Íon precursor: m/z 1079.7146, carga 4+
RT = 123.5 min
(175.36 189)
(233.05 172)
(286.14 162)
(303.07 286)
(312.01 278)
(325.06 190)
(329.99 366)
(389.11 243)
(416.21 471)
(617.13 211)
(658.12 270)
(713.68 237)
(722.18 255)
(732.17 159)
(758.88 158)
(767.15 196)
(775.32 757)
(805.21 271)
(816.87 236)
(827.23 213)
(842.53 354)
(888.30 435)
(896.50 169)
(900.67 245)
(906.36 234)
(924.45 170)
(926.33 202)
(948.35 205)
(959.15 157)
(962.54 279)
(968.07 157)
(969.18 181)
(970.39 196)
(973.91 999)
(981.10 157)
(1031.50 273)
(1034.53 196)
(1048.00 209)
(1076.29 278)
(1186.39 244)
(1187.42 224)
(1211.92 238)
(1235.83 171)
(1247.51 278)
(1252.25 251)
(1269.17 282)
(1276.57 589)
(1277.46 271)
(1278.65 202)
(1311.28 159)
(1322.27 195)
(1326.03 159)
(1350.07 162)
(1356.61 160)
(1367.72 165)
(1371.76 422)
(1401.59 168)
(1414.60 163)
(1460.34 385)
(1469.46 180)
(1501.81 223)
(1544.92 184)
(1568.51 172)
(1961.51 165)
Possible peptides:
1. GMGGGM[Oxidation]DDDEHPGYSTEVPRESVDPTDAFSEQTM[Oxidation]ELLQR: low, 55%
2. GM[Oxidation]GGGMDDDEHPGYSTEVPRESVDPTDAFSEQTM[Oxidation]ELLQR: very low, 35%
The fragments leave the site open.
Protein's organism: Cupriavidus necator
Observed mass: 4314.829 Da
Fragment annotation (first sequence): 416.21: y3 | 329.99: y5(2+) | 805.21: y6 | 906.36: y7 | 1034.53: y8 | 981.10: b10 | 1460.34: b28(2+) | 973.91: b28(3+) | 888.30: y7-H2O | 303.07: y2 or b4 | 926.33: b18(2+) or y24-H2O(3+) | 1568.51: b30-NH3(2+) or b30-H2O(2+)

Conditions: Organism: Cupriavidus necator H16. Recorded for this sample: strain: H16 (ATCC 17699); material: cell pellet; medium: defined minimal medium DSM 55 modified. Digestion was done with trypsin. Acquired on Orbitrap Fusion Lumos. Low-resolution MS/MS; allow 0.5 m/z on fragment masses.